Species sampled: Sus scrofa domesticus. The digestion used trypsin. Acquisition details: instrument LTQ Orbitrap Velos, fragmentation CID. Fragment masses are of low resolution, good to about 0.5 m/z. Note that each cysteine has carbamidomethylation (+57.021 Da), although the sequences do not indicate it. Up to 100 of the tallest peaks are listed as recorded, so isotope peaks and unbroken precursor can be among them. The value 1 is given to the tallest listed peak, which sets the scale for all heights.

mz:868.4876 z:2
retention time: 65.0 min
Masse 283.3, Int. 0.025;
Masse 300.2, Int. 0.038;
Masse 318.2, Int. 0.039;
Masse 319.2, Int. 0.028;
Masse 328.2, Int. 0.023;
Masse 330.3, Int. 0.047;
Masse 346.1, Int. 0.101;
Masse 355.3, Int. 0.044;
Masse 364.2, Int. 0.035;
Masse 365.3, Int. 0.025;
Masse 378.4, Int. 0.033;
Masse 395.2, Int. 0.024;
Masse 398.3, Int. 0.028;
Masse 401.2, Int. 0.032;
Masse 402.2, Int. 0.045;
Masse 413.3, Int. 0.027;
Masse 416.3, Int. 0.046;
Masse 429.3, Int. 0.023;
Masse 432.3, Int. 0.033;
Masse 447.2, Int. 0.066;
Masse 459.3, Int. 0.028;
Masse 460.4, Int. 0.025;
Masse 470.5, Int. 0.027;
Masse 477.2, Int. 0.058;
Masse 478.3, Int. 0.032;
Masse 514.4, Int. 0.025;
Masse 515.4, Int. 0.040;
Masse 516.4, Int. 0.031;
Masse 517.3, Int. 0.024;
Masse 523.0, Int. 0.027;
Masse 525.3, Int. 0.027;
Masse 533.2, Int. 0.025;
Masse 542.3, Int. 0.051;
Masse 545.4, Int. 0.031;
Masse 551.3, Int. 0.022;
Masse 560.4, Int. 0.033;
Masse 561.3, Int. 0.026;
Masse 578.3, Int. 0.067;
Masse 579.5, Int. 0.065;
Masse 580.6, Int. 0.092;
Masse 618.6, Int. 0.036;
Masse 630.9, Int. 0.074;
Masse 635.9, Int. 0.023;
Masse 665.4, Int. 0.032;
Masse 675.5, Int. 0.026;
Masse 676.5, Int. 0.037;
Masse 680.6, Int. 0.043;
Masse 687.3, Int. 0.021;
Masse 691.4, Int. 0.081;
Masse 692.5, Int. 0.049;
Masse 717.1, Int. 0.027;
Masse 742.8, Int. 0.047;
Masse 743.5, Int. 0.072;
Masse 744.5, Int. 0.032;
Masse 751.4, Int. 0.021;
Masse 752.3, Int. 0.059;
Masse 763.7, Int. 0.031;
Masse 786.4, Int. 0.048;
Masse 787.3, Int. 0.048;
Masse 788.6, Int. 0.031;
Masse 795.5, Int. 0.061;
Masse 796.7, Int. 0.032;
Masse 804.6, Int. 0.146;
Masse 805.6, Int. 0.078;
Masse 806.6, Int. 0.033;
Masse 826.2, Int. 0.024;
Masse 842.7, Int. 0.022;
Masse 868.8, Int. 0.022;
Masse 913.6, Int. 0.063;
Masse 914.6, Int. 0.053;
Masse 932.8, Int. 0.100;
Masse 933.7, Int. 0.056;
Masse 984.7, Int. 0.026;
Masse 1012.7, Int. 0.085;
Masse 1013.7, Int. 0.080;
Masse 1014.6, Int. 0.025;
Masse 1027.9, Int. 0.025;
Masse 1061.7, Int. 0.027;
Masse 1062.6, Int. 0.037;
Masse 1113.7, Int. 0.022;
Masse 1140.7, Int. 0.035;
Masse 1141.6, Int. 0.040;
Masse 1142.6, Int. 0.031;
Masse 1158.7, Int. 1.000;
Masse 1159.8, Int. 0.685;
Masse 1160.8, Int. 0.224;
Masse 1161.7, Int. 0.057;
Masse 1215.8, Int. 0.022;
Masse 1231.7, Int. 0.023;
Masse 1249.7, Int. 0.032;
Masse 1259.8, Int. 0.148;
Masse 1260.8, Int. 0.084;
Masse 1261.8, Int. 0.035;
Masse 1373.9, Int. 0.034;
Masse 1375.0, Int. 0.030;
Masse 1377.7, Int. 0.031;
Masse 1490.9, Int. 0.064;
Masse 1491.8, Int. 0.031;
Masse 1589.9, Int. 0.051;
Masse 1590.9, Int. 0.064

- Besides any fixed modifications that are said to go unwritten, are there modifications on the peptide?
  No, nothing to report.

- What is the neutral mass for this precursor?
  It comes to 1734.961 Da, via (m/z − 1.00728) × 2.

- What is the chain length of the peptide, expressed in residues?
  A total of 16 residues.

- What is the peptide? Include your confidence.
  - FSELTPEKLGFAGLVK: 99%

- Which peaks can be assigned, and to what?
  b3-H2O (346.1), b3 (364.2), y4 (416.3), b4-H2O (459.3), b4 (477.2), b5-H2O (560.4), b5 (578.3), b6 (675.5), y7 (691.4), y8 (804.6), y8 M+1 (805.6), y9 (932.8), y9 M+1 (933.7), y10 (1061.7), y11-H2O (1140.7), y11 (1158.7), y11 M+1 (1159.8), b11-H2O (1231.7), b11 (1249.7), y12 (1259.8), y12 M+1 (1260.8), b13 (1377.7), b14 (1490.9), b14 M+1 (1491.8), b15 (1589.9)

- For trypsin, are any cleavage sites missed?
  Total missed: 1 (after K8).

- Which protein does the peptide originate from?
  T-complex protein 1 subunit epsilon (A0A8D1CTH2), residues 370 to 385 (other genes whose proteins hold it: 12).

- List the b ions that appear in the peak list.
  b3, b4, b5, b6, b11, b13, b14 and b15.